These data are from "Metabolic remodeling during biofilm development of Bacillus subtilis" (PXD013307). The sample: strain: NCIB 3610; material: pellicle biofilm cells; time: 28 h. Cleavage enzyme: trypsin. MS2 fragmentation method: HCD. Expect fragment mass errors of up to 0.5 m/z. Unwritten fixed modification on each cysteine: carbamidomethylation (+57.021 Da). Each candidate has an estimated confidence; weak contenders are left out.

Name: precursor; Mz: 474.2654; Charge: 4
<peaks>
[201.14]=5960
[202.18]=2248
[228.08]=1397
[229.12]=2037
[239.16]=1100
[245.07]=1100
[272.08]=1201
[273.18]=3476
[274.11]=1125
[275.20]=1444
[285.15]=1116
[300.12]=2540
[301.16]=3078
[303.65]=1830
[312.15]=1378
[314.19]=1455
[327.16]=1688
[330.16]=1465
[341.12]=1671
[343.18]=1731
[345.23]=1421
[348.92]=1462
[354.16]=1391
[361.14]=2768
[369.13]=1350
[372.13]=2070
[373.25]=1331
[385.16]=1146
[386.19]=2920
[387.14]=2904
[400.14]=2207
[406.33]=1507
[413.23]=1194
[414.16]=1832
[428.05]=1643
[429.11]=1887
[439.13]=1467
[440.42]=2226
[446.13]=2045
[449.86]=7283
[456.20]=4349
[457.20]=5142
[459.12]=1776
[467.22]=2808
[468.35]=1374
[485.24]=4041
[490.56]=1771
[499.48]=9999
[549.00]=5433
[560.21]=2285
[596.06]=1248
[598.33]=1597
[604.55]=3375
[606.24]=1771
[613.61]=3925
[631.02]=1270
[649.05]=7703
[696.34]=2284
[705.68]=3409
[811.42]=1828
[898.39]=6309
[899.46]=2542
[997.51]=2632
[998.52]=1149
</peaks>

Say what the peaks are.
275.20 [y(2)] | 696.34 [y(6)] | 348.92 [y(6)++] | 811.42 [y(7)] | 406.33 [y(7)++] | 898.39 [y(8)] | 997.51 [y(9)] | 499.48 [y(9)++] | 549.00 [y(10)++] | 613.61 [y(11)++] | 649.05 [y(12)++] | 705.68 [y(13)++] | 272.08 [b(3)] | 386.19 [b(5)] | 485.24 [b(6)] | 598.33 [b(7)] | 467.22 [b(6)-H2O] | 301.16 [a(4)] | 899.46 [y(8) iso1] | 998.52 [y(9) iso1]

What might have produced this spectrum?
1. ALSGGVIAEVVSDGNHLKK | 99%